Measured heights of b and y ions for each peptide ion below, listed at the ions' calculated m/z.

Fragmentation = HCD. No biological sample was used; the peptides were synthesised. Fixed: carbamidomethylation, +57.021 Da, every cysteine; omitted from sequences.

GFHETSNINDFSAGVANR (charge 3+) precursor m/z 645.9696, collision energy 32
175.1190;26 = y1
289.1619;8 = y2
342.1561;11 = b3
360.1990;31 = y3
459.2674;13 = y4
516.2889;92 = y5
572.2463;10 = b5
587.3260;59 = y6
659.2784;9 = b6
674.3580;100 = y7
821.4265;23 = y8
886.4053;34 = b8
936.4534;26 = y9
1050.4963;16 = y10
1115.4752;14 = b10

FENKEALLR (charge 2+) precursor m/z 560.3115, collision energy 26
175.1190;17 = y1
277.1183;34 = b2
288.2030;9 = y2
365.2345;4 = y6++
391.1612;13 = b3
401.2871;9 = y3
422.2560;100 = y7++
472.3242;34 = y4
486.7773;28 = y8++
519.2562;7 = b4
601.3668;73 = y5
648.2988;10 = b5
719.3359;5 = b6
729.4617;25 = y6
832.4199;4 = b7
843.5047;62 = y7
945.5040;6 = b8
972.5472;4 = y8

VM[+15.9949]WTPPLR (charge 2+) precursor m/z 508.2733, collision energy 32
175.1190;6 = y1
241.6579;2 = y4++
247.1111;34 = b2
288.2030;1 = y2
385.2558;3 = y3
433.1904;5 = b3
458.7391;5 = y7++
482.3085;60 = y4
534.2381;2 = b4
583.3562;29 = y5
769.4355;100 = y6
916.4709;3 = y7

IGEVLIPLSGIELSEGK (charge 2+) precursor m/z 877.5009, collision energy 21
147.1128;2 = y1
204.1343;3 = y2
300.1554;3 = b3
333.1768;2 = y3
399.2238;18 = b4
420.2089;5 = y4
512.3079;45 = b5
533.2930;2 = y5
565.3086;3 = y11++
621.8506;4 = y12++
625.3920;47 = b6
662.3356;6 = y6
775.4196;3 = y7
820.9589;2 = y16++
832.4411;9 = y8
835.5287;3 = b8
919.4731;8 = y9
922.5608;3 = b9
1032.5571;3 = y10
1129.6100;100 = y11
1242.6940;27 = y12

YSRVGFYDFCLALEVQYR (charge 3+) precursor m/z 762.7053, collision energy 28
175.1190;16 = y1
338.1823;11 = y2
466.2408;22 = y3
494.7298;12 = b8++
565.3093;44 = y4
568.2640;11 = b9++
648.2793;15 = b10++
694.3519;90 = y5
704.8214;13 = b11++
710.3621;13 = b6
740.3399;18 = b12++
807.4359;86 = y6
873.4254;11 = b7
878.4730;100 = y7
988.4523;31 = b8
991.5571;32 = y8
1135.5208;23 = b9
1151.5878;10 = y9
1295.5514;10 = b10